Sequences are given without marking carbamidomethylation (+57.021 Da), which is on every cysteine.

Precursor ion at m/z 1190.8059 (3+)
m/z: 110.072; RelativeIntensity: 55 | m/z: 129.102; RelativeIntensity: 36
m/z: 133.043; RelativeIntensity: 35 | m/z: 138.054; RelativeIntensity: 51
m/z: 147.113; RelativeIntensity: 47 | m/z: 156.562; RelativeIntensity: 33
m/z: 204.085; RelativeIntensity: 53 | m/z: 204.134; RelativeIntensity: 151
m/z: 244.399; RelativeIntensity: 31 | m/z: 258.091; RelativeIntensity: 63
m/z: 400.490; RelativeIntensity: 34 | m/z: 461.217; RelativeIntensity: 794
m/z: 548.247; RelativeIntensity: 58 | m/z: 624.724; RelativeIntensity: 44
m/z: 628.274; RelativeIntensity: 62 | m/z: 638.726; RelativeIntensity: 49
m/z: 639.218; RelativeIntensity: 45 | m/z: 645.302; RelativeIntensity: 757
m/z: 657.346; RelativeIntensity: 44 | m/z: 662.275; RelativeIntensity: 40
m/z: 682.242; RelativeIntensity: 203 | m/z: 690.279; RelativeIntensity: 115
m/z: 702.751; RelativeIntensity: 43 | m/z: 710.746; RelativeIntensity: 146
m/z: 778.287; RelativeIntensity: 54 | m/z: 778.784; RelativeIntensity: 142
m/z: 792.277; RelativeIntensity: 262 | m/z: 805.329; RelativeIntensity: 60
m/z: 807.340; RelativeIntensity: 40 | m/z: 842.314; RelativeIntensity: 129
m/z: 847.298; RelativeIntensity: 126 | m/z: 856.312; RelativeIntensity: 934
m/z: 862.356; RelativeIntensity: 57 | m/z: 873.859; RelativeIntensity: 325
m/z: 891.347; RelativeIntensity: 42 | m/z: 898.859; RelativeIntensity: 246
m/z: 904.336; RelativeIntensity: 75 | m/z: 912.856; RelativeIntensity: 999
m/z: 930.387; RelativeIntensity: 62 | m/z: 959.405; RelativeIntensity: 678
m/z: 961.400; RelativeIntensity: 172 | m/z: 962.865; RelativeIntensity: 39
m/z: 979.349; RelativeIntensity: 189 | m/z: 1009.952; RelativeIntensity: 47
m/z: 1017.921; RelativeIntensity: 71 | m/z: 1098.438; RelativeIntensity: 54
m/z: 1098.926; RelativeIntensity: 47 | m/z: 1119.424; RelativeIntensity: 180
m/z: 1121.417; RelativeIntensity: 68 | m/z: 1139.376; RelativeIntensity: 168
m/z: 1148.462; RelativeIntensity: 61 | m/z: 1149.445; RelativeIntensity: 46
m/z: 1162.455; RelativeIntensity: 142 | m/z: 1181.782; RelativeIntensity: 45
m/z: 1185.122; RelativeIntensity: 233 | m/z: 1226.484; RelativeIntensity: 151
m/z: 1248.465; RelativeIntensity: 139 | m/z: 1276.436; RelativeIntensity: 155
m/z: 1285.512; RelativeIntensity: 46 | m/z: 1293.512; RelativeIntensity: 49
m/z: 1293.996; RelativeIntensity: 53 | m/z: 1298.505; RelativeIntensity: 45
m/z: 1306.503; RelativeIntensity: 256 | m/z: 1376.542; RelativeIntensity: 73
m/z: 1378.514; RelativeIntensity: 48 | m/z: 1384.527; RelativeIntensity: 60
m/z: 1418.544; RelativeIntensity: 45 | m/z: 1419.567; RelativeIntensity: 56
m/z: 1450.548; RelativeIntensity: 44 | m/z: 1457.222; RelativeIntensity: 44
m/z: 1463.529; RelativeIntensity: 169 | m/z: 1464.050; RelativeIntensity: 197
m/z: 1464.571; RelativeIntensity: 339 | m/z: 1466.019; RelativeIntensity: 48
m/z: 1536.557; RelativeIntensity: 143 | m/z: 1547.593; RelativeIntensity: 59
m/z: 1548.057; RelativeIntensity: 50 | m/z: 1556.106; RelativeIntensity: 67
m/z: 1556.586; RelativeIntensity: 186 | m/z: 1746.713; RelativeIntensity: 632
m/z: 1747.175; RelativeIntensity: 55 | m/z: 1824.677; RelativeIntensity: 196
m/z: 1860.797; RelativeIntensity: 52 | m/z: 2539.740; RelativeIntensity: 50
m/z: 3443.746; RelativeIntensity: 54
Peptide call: CRCNVCECHSGYQLPLCQECPGCPSPCGK [high, 99%]
Molecular formula: C140H220N46O48S8 | Calculated monoisotopic mass: 3569.3954 Da | Error: +0.1 ppm | Cleavages seen: 23 of 28
Ion assignments: 110.07 (imm H), 129.10 (y1-H2O), 133.04 (a1), 147.11 (y1), 204.13 (y2), 258.09 (int(CP)), 461.22 (y4), 548.25 (y5), 628.27 (y6-NH3), 638.73 (b9^2+), 645.30 (y6), 682.24 (b10^2+), 690.28 (b5), 710.75 (b11^2+), 792.28 (b12^2+), 805.33 (y7), 847.30 (b13-H2O^2+), 856.31 (b13^2+), 862.36 (y8), 873.86 (y15^2+), 904.34 (b14-NH3^2+), 912.86 (b14^2+), 930.39 (y16^2+), 959.41 (y9), 961.40 (b15^2+), 979.35 (b7), 1017.92 (b16^2+), 1119.42 (y10), 1139.38 (b8), 1185.12 (parent-NH3^3+), 1226.48 (b19^2+), 1248.47 (y11), 1276.44 (b9), 1306.50 (b20^2+), 1376.54 (y12), 1463.53 (b23^2+), 1536.56 (y13), 1547.59 (y26^2+), 1746.71 (y15), 1824.68 (b14)

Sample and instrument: organism=Homo sapiens. Conditions of this sample: extract: whole proteome; method: triplex SILAC (light/medium/heavy), basic reversed-phase fractionation, Q Exactive; silac mix: light DMSO, medium lenalidomide 1 uM, heavy lenalidomide 10 uM; fraction: 03. Proteolytic enzyme: trypsin. Fragmentation mode: HCD.